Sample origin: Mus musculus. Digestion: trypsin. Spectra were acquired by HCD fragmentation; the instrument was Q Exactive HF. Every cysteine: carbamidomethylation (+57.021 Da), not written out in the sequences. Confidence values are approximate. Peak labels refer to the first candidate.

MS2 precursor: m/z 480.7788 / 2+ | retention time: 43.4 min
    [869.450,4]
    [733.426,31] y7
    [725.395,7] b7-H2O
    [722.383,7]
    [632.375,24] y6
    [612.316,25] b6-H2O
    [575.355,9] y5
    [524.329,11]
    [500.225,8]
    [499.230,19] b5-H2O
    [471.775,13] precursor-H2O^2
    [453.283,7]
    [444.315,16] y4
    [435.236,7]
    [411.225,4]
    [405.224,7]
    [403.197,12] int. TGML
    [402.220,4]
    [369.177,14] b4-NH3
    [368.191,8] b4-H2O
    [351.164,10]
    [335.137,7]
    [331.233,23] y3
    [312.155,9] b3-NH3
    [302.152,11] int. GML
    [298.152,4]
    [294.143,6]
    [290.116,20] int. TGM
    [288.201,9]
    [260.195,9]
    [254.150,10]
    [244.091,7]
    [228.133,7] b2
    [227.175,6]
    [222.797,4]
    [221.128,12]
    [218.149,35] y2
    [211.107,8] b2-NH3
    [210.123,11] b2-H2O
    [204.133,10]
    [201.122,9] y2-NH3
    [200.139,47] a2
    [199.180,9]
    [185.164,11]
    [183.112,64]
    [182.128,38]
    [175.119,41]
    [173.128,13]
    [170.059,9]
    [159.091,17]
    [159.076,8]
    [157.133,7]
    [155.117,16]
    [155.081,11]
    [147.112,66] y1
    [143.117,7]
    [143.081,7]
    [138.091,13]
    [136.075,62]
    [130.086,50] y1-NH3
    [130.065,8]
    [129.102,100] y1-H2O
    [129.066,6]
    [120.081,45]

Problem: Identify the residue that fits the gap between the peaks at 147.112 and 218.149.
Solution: The step is 71.037; alanine (A) has residue mass 71.037 and matches it.

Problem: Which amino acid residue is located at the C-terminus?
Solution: Lysine, K.

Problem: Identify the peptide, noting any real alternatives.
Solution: QVTGMLLAK
P(correct): 99%